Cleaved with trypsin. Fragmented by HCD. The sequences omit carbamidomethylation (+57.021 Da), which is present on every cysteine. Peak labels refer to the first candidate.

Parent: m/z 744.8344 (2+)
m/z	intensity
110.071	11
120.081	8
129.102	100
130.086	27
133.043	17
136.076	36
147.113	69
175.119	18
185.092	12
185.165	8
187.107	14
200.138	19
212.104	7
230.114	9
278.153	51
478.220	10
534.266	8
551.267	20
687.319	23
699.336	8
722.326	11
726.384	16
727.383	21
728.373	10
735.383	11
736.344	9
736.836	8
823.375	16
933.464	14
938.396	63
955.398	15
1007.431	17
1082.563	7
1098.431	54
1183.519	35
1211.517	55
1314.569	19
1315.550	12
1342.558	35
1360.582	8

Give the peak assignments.
y1 +K (147.113); y2 +M (278.153); y4 +CL (551.267); y8 (955.398); y11(2+) +VYR (687.319); b4 (534.266); b6 +GM (722.326); b7 +T (823.375); b8 +D (938.396); b9 +C (1098.431); b10 +L (1211.517); b11 +M (1342.558); y1-H2O (129.102); y1-NH3 (130.086); a2 (187.107); a10 (1183.519); a11 (1314.569); imm. C(cam) (133.043); imm. Y (136.076)

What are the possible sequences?
DVYRGMTDCLMK
Assignment confidence: secure, 99%
Runners-up: -

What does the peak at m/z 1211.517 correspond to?
That's b10 at m/z 1211.517, in other words the first 10 residues (DVYRGMTDCL), charge 1+.

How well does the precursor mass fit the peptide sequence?
The error is -1.9 ppm relative to the theoretical m/z of 744.8358.

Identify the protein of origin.
Mitochondrial glutamate carrier 2 (Slc25a18, Q9DB41, Mus musculus), residues 48 to 59.